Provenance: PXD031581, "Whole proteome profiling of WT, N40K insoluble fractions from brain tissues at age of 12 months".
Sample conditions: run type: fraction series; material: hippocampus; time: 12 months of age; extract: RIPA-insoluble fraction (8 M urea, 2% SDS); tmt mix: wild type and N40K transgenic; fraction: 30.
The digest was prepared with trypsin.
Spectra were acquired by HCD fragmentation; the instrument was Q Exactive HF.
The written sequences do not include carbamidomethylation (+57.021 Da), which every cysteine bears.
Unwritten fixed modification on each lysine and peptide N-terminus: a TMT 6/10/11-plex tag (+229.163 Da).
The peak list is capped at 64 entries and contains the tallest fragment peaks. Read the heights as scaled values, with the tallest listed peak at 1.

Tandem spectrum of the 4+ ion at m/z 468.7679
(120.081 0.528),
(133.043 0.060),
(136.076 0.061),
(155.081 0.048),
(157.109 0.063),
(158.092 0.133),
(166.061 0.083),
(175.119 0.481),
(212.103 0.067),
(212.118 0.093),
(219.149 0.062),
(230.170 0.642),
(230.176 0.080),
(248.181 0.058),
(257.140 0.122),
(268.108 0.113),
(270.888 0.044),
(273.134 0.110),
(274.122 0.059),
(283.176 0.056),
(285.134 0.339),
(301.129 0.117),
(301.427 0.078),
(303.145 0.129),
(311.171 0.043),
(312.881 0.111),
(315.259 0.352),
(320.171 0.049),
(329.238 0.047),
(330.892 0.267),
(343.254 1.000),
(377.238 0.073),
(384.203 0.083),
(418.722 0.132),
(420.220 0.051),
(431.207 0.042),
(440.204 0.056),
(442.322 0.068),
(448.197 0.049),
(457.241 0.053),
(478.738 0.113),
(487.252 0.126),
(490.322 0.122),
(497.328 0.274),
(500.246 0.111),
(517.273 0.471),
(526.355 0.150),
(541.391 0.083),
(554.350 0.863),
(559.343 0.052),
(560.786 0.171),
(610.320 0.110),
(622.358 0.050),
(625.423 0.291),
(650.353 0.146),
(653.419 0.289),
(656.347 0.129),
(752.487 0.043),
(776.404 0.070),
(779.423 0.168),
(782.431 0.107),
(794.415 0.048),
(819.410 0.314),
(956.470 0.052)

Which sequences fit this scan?
1. LPGGVVFHYRPGSTR - 99%

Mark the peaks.
120.081: imm F, 136.076: imm Y, 155.081: internal PG, 157.109: y1-H2O, 158.092: y1-NH3, 175.119: y1, 212.103: internal PGG, 230.170: tag ion, 257.140: internal FH-CO, 273.134: internal HY-CO, 285.134: internal FH, 301.129: internal HY, 311.171: internal PGGV, 315.259: a1, 320.171: internal YR, 343.254: b1, 384.203: internal VFH, 418.722: y7(2+), 420.220: y4, 448.197: internal FHY, 478.738: y8-NH3(2+), 487.252: y8(2+), 497.328: b3, 500.246: y5-NH3, 517.273: y5, 526.355: a4, 554.350: b4, 560.786: y9(2+), 610.320: y10(2+), 625.423: a5, 653.419: b5, 656.347: y6-NH3, 752.487: b6, 819.410: y7-NH3, 956.470: y8-NH3

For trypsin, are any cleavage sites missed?
Count: 0.

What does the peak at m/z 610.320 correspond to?
The ion y10(2+) gives the peak at m/z 610.320; it corresponds to the last 10 residues (VFHYRPGSTR), charge 2+.

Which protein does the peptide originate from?
Aggrecan core protein (Acan, Q61282), residues 483 to 497.